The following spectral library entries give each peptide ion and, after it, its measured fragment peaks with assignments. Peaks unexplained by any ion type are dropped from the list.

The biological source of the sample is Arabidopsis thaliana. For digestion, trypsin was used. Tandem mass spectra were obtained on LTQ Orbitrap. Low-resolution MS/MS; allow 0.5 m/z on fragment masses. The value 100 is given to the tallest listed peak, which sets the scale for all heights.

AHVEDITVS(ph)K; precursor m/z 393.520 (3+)
208.7 12 y4-H3PO4++
257.6 40 y4++
315.3 7 y3-H3PO4
333.1 54 b6++
360.9 19 parent-H3PO4+++
374.8 15 b7-H2O++
383.7 49 b7++
413.1 31 y3
416.3 9 y4-H3PO4
437.2 3 b4
514.2 100 y4
552.2 24 b5
665.3 36 b6
666.4 1 b6 M+1
Match confidence: firm